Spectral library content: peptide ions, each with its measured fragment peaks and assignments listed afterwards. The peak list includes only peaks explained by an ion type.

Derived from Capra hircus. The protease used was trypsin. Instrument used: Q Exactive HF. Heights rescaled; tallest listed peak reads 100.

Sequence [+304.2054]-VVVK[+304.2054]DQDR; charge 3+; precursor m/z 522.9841
    (1163.655,11) y7
    (1064.597,9) y6
    (602.414,9) b3
    (582.334,10) y7^2
    (575.368,10) b5^2
    (533.229,25) y4
    (532.801,10) y6^2
    (503.346,40) b2
    (483.266,6) y5^2
    (418.204,71) y3
    (404.277,84) b1
    (401.178,9) y3-NH3
    (400.194,7) y3-H2O
    (376.282,13) a1
    (305.208,28) whole tag
    (273.120,7) y2-NH3
    (175.119,100) y1
    (158.092,13) y1-NH3
    (112.087,14) R-NH3 immonium
Confidence in the match: almost certain

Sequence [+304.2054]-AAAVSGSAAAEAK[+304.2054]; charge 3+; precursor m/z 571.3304
    (919.505,7) b8
    (901.495,10) b8-H2O
    (848.468,18) b7
    (830.464,38) b7-H2O
    (820.476,5) a7
    (793.464,12) y5
    (761.446,12) b6
    (722.436,15) y4
    (704.422,13) b5
    (686.412,7) b5-H2O
    (651.398,20) y3
    (633.381,8) y3-H2O
    (617.388,63) b4
    (522.353,42) y2
    (518.320,100) b3
    (490.324,5) a3
    (451.317,44) y1
    (447.283,35) b2
    (419.285,6) a2
    (376.245,23) b1
    (352.714,16) y4-H2O^2
    (305.211,5) whole tag
    (201.088,8) int(AE)
    (173.092,12) int(AE-CO)
    (159.076,4) int(SA)
    (145.061,6) int(SG)
    (143.081,16) int(AA)
    (102.055,8) E immonium
Confidence in the match: almost certain

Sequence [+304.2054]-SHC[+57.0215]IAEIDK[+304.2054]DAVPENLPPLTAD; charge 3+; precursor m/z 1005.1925
    (1230.620,14) b8
    (1144.600,15) b15^2
    (1115.570,11) b7
    (1002.497,19) b6
    (974.525,71) b12^2
    (924.987,67) b11^2
    (889.474,54) b10^2
    (873.456,14) b5
    (802.410,15) b4
    (689.332,20) b3
    (661.335,11) a3
    (613.318,100) y6
    (595.309,13) y6-H2O
    (529.300,18) b2
    (516.266,20) y5
    (501.754,12) b6^2
    (498.263,13) y5-H2O
    (454.230,27) int(PENL)
    (409.245,23) int(PPLT)
    (392.244,32) b1
    (341.146,53) int(PEN)
    (312.193,12) int(PLT)
    (308.196,33) int(LPP)
    (305.212,12) whole tag
    (294.182,14) int(PLT-H2O)
    (227.104,17) int(PE)
    (211.145,20) int(LP)
    (205.083,11) y2
    (199.109,9) int(PE-CO)
    (195.113,15) int(PP)
    (183.150,24) int(LP-CO)
    (173.092,30) int(TA)
    (167.118,17) int(PP-CO)
    (145.099,29) int(TA-CO)
    (110.072,8) H immonium
Confidence in the match: almost certain